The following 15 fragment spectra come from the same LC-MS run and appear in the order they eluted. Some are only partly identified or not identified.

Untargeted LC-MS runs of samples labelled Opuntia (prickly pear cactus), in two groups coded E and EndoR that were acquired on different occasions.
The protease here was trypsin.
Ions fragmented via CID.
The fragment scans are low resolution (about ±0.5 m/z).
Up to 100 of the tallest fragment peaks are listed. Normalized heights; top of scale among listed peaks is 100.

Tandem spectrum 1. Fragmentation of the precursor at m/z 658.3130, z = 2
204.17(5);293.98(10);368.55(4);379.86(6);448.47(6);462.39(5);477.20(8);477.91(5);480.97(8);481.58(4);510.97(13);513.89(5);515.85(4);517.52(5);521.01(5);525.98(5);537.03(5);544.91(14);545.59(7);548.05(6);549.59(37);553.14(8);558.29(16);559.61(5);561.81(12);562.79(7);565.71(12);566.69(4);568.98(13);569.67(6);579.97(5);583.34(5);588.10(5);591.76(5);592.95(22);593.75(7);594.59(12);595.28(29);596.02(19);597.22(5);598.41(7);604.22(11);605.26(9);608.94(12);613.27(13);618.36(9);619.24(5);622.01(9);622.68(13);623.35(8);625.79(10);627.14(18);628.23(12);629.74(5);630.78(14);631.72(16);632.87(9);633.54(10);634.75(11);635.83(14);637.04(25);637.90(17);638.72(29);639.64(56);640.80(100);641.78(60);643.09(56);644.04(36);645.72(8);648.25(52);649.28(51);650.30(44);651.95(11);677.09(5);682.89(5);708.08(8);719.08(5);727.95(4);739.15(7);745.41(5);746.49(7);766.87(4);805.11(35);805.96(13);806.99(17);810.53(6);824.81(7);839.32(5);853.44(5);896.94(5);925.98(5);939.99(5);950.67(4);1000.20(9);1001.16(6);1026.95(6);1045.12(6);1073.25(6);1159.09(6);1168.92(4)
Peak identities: 477.20 is y4, 637.04 is y5, 708.08 is y6, 805.11 is y7, 558.29 is y10^2, 510.97 is b5, 839.32 is b8, 1000.20 is y9-18, 805.96 is y7 iso1, 1001.16 is y9-18 iso1
Assignment: [Acetyl]-ASPGRPAC[Carbamidomethyl]TSNR
Confidence in the match: medium, 70%

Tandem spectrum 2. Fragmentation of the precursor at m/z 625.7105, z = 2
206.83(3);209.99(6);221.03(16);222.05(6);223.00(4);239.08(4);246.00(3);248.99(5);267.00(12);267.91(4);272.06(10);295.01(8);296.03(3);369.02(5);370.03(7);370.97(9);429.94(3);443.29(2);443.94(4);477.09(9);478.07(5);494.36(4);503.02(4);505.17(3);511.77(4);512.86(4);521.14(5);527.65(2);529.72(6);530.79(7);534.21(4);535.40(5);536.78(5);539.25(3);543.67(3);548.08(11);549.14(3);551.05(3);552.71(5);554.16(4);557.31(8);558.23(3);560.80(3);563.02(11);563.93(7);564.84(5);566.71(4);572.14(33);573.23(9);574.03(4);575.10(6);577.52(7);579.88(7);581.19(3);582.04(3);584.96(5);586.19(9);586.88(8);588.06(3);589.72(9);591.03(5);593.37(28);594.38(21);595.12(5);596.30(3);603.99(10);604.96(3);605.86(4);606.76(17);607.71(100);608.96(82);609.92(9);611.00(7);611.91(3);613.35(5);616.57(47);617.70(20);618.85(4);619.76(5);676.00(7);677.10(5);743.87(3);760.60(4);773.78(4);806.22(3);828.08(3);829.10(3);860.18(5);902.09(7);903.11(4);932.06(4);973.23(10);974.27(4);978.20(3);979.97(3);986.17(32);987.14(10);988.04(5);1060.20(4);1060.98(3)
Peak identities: nothing assigned
Assignment: no reliable match

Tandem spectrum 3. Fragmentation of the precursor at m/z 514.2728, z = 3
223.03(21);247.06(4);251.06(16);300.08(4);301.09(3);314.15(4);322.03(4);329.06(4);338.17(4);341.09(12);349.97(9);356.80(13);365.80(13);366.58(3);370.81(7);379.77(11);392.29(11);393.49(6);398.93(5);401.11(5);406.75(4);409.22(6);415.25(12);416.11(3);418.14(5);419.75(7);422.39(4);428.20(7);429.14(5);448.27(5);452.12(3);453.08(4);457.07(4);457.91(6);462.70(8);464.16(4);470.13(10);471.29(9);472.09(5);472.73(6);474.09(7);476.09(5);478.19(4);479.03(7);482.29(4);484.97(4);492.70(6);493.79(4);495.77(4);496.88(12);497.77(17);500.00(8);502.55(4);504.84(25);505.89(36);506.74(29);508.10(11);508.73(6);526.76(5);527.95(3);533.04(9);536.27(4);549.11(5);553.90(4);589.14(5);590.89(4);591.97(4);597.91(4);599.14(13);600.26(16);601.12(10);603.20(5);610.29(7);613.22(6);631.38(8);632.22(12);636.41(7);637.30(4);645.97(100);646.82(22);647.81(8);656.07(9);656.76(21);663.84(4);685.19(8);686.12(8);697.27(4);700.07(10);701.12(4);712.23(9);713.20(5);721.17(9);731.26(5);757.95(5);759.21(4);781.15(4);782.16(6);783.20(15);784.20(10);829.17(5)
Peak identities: 341.09 is y3, 470.13 is y4, 599.14 is y5, 712.23 is y6, 356.80 is y6^2, 783.20 is y7, 392.29 is y7^2, 645.97 is y12^2, 251.06 is b2, 322.03 is b3, 379.77 is b7^2, 415.25 is b8^2, 462.70 is b9-18^2, 223.03 is a2, 713.20 is y6 iso1, 784.20 is y7 iso1
Assignment: SYALHSVALEEPPK
Confidence in the match: fairly high, 90%
Elemental formula: C70H109N17O22; Error: +2.1 ppm; Intensity explained: 31%

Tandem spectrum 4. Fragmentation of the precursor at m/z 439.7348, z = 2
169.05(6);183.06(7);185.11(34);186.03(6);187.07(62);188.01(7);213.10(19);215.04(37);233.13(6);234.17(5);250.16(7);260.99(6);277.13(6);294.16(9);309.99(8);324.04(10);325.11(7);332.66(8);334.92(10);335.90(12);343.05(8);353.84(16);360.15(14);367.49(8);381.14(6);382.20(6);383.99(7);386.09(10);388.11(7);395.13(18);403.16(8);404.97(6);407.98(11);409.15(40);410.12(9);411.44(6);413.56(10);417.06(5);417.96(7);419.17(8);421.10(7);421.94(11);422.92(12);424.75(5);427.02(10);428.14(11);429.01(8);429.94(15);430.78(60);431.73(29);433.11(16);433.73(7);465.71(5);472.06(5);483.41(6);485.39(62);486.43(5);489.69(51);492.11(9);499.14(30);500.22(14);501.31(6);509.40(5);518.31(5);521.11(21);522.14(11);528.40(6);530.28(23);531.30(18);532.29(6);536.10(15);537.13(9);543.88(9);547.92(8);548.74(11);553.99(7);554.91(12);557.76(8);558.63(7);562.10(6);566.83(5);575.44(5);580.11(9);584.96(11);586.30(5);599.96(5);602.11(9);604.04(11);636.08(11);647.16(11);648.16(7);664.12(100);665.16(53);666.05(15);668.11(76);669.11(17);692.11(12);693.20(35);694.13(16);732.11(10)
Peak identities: 294.16 is y2, 536.10 is y4, 664.12 is y5, 215.04 is b2, 343.05 is b3, 472.06 is b4, 732.11 is b6, 187.07 is a2, 430.78 is precursor-18^2, 665.16 is y5 iso1
Assignment: DVQEIFK
Confidence in the match: low, 55%

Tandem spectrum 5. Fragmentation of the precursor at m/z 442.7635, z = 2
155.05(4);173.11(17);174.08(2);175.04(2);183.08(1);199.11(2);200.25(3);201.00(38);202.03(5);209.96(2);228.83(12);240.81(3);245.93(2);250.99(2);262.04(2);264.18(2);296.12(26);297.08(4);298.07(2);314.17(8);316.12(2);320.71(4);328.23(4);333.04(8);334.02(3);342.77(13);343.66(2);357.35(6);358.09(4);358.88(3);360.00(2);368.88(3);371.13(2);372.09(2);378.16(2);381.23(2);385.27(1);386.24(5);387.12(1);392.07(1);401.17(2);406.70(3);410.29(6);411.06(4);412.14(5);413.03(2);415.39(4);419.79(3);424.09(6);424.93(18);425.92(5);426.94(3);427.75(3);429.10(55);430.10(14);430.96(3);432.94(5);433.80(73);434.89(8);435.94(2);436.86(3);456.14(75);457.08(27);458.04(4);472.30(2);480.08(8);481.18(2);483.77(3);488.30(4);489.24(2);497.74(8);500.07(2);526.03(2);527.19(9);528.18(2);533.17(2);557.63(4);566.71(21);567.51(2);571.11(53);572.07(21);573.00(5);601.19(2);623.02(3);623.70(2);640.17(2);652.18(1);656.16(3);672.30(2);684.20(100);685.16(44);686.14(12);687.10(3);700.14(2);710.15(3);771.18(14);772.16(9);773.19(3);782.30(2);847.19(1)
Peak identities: nothing assigned
Assignment: not identified

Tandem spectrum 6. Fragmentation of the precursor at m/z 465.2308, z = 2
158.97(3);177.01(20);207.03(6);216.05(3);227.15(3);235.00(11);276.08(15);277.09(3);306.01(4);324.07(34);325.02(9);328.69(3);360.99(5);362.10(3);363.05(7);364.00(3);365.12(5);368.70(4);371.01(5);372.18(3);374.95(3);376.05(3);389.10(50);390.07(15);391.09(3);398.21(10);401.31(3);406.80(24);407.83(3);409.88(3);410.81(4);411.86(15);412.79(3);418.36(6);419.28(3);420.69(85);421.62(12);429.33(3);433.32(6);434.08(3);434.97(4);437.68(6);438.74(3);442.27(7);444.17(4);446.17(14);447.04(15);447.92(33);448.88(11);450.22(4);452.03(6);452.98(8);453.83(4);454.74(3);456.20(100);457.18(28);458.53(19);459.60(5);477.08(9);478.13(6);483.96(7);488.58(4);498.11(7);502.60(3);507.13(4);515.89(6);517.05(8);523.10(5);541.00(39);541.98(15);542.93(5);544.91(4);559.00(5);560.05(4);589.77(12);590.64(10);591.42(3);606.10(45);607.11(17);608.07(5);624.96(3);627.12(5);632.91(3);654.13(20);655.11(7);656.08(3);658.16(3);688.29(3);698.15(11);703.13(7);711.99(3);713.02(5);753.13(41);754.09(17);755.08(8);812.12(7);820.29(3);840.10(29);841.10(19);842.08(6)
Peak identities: 177.01 is y2, 324.07 is y3, 483.96 is y4, 541.00 is y5, 654.13 is y6, 276.08 is b2, 389.10 is b3, 446.17 is b4, 606.10 is b5, 753.13 is b6, 840.10 is b7, 420.69 is b7^2, 523.10 is y5-18, 371.01 is b3-18, 456.20 is precursor-18^2, 390.07 is b3 iso1, 541.98 is y5 iso1, 607.11 is b5 iso1, 655.11 is y6 iso1, 754.09 is b6 iso1, 841.10 is b7 iso1
Assignment: KFLGC[Carbamidomethyl]FSA
Confidence in the match: fairly high, 85%
Elemental formula: C43H64N10O11S; Error: -0.7 ppm; Intensity explained: 54%

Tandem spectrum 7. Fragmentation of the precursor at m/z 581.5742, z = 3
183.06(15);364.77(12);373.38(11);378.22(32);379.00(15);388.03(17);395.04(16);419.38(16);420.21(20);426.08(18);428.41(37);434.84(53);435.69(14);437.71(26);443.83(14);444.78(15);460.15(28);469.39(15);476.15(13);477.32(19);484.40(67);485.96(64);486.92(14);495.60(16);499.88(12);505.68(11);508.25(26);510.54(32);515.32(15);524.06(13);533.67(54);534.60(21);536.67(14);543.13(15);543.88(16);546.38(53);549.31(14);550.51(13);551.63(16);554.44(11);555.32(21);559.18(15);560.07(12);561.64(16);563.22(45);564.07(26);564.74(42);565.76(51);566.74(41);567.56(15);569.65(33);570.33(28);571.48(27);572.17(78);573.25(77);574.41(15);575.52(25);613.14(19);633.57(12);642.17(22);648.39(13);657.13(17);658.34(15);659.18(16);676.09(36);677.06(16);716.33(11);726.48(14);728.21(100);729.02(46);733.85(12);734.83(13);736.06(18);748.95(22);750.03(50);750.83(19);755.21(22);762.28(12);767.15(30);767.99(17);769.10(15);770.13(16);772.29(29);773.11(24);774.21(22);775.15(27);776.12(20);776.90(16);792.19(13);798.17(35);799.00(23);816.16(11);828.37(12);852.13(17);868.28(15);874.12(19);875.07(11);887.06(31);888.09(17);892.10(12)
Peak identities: nothing assigned
Assignment: unidentified

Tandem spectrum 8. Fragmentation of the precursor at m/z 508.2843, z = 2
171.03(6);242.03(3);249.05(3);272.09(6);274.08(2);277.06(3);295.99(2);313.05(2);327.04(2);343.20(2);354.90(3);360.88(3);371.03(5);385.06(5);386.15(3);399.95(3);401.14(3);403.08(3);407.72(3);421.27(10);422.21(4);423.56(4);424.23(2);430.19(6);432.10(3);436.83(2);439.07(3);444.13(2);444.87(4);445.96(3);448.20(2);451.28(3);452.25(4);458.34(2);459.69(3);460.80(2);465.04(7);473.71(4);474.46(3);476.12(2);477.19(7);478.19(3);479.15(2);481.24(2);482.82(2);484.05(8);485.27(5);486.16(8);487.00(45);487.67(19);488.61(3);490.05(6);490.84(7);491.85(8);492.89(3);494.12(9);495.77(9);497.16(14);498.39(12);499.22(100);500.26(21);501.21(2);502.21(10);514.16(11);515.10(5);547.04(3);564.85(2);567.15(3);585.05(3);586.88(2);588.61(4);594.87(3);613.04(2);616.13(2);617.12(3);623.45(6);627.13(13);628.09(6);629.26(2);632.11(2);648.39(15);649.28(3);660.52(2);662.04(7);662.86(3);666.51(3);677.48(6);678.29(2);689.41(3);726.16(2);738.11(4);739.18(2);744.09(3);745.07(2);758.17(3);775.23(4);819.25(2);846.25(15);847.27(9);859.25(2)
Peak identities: 272.09 is y2, 385.06 is y3, 514.16 is y4, 627.13 is y5, 502.21 is b5, 497.16 is y4-17, 421.27 is y7-18^2, 499.22 is precursor-18^2, 628.09 is y5 iso1
Assignment: VGTMIEIPR
Confidence in the match: fairly high, 85%
Elemental formula: C44H78N12O13S; Error: +0.8 ppm; Intensity explained: 29%

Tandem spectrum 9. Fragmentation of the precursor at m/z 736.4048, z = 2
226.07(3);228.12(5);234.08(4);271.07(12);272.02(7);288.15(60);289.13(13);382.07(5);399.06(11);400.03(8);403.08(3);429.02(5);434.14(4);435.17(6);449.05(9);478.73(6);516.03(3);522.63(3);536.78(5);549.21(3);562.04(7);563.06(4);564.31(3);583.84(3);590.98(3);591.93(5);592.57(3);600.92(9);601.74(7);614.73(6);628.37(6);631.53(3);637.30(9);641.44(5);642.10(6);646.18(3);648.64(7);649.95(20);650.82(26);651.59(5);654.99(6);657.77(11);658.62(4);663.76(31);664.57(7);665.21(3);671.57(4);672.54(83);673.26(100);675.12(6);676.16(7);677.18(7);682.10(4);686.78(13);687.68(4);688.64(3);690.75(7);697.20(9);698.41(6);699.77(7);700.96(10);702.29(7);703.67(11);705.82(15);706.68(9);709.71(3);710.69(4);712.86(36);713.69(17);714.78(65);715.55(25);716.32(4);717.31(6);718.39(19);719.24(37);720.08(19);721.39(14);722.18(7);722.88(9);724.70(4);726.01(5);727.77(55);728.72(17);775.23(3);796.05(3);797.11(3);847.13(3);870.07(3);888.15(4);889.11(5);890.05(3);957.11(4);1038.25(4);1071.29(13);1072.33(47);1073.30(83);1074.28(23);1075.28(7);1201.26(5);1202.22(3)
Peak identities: nothing assigned
Assignment: unidentified

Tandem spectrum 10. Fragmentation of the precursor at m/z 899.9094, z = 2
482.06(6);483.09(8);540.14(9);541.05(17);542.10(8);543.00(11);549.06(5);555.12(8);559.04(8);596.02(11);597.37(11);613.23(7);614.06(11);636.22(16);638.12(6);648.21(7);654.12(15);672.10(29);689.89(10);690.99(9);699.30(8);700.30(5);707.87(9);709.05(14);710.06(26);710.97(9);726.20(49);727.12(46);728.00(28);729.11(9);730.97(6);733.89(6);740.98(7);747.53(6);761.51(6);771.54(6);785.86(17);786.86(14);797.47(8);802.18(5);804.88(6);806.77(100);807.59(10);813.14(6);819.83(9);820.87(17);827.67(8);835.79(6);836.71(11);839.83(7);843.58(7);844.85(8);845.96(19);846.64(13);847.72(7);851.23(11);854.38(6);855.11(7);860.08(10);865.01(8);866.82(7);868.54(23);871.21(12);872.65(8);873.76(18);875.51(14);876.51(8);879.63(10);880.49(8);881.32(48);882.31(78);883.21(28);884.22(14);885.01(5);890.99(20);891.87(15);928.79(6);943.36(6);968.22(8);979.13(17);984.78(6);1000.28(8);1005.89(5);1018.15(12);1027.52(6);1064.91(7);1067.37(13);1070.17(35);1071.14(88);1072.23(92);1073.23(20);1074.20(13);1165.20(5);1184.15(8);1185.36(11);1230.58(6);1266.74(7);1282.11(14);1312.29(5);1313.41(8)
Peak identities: nothing assigned
Assignment: no peptide assigned

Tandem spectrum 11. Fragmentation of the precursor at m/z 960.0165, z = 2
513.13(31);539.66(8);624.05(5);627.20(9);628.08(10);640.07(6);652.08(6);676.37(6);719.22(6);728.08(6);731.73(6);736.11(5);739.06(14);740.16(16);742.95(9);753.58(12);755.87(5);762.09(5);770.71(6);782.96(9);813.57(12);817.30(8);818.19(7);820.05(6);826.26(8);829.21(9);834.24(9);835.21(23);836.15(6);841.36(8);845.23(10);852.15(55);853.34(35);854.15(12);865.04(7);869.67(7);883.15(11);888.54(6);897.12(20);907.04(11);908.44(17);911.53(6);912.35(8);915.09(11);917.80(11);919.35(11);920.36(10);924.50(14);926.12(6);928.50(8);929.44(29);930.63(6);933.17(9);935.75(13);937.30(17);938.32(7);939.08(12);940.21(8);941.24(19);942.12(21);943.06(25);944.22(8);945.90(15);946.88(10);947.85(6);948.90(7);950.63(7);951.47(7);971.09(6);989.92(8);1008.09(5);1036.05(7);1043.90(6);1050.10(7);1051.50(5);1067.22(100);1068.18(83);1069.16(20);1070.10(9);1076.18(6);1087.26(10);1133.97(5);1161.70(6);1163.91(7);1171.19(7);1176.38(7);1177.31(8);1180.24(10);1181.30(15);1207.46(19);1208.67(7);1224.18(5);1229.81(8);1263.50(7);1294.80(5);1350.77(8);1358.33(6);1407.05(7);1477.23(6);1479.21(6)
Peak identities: 513.13 is y4, 627.20 is y5, 740.16 is y6, 1067.22 is y9, 1180.24 is y10, 652.08 is b6, 739.06 is b7, 852.15 is b8, 834.24 is b8-18, 835.21 is b8-17, 624.05 is a6, 836.15 is b8-17 iso1, 853.34 is b8 iso1, 1068.18 is y9 iso1
Assignment: IVNDPLSLPDDLNPQLR
Confidence in the match: medium, 70%

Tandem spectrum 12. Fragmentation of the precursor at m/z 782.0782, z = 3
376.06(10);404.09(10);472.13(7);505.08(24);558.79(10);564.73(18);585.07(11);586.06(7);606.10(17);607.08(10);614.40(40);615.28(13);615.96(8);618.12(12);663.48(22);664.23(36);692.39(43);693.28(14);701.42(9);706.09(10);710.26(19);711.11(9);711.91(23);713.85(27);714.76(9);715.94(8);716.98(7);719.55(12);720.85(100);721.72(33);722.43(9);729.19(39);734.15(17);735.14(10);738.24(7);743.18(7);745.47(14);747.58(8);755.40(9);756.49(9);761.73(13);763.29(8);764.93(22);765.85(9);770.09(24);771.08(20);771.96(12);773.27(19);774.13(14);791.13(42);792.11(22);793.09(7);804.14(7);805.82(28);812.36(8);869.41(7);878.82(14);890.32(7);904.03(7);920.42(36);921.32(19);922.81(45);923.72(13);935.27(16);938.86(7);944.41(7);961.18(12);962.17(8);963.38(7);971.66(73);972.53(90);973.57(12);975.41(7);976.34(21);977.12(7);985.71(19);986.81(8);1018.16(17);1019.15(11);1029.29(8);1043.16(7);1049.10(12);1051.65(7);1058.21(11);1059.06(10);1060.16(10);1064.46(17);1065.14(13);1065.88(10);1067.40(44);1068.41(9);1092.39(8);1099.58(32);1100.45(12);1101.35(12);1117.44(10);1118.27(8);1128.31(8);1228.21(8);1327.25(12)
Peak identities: nothing assigned
Assignment: unassigned

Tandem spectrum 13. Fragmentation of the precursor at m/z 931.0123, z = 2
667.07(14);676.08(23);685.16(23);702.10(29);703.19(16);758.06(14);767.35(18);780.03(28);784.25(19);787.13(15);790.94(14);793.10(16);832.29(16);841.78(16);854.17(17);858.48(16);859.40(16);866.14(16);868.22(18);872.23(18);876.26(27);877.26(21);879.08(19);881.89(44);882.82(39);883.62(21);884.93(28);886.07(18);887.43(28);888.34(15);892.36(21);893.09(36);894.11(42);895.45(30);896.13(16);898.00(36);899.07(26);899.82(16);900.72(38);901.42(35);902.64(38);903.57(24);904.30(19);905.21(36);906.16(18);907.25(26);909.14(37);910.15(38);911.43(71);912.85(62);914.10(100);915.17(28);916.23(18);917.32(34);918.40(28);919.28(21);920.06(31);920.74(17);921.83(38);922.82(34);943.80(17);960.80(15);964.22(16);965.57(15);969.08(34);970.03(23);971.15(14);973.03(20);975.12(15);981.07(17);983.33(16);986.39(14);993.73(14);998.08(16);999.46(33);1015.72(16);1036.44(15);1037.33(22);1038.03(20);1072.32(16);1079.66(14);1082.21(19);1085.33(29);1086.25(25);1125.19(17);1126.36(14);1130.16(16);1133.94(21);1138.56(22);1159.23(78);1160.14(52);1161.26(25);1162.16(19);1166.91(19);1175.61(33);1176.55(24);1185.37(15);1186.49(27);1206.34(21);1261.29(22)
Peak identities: nothing assigned
Assignment: no peptide assigned

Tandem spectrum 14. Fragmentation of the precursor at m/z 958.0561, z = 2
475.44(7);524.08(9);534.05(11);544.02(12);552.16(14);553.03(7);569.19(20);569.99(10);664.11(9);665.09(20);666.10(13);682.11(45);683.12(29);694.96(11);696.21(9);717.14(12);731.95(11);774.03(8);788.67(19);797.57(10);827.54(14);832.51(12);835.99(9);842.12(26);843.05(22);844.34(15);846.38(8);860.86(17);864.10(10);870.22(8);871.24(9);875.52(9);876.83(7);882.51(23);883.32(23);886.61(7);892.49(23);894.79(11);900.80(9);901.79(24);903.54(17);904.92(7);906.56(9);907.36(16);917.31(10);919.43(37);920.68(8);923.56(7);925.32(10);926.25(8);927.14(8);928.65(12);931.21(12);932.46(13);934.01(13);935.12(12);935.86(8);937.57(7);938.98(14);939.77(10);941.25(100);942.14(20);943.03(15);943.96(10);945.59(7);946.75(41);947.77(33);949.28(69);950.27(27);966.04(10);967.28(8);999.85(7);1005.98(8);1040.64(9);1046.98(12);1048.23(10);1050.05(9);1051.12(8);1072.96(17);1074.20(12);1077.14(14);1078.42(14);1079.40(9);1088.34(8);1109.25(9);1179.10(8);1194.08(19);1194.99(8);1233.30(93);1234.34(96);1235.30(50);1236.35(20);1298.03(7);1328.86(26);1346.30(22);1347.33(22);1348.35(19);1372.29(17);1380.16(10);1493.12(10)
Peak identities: nothing assigned
Assignment: unassigned

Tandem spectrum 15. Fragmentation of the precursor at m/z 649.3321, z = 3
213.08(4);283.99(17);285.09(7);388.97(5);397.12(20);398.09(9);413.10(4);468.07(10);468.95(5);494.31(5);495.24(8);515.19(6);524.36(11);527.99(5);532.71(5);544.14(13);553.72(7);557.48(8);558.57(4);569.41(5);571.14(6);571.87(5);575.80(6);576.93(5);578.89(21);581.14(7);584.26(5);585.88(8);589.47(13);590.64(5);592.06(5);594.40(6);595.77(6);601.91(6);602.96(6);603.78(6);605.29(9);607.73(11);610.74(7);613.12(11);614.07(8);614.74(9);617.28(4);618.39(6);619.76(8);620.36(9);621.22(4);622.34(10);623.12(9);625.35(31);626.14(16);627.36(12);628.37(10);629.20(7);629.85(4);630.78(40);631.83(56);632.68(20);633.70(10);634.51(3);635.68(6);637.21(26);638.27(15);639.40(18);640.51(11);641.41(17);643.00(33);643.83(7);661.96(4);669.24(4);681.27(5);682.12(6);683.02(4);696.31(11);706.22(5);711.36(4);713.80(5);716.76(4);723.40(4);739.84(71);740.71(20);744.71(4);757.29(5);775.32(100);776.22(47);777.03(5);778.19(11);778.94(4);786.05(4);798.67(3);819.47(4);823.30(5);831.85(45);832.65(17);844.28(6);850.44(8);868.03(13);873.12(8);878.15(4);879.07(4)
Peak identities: nothing assigned
Assignment: unassigned